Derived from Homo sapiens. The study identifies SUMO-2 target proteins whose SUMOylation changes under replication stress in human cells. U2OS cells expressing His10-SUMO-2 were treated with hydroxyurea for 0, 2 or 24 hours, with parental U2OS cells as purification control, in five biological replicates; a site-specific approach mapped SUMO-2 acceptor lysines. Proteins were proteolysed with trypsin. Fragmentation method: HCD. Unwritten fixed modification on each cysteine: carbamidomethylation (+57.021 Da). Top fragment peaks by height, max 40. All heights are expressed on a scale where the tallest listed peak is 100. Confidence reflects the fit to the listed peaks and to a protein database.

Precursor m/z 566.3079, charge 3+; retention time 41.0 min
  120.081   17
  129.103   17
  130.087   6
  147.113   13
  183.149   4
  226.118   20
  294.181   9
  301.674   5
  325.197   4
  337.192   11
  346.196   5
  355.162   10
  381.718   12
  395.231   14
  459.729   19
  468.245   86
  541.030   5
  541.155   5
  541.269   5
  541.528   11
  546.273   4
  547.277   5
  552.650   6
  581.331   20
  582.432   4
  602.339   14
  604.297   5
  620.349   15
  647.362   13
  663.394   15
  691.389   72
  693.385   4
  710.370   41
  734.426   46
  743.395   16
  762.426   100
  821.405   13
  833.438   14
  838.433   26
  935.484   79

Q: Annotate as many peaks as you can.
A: 147.113 y_1 +K, 294.181 y_2 +F, 395.231 y_3 +T, 581.331 y_5 +SV, 710.370 y_6 +E, 838.433 y_7 +Q, 935.484 y_8 +P, 468.245 y_8++, 325.197 b_3 +APR, 620.349 b_6 +PPT, 691.389 b_7 +A, 346.196 b_7++, 762.426 b_8 +A, 381.718 b_8++, 129.103 y_1-H2O, 130.087 y_1-NH3, 821.405 y_7-NH3, 459.729 y_8-NH3++, 602.339 b_6-H2O, 301.674 b_6-H2O++, 337.192 b_7-H2O++, 663.394 a_7, 734.426 a_8, 226.118 internal PQ, 355.162 internal PQE, 120.081 imm(F)

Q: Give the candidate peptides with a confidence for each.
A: APRPPTAAPQESVTFK (secure, 99%)

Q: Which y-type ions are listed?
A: y1, y2, y3, y5, y6, y7 and y8.

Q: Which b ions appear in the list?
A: b3, b6, b7 and b8.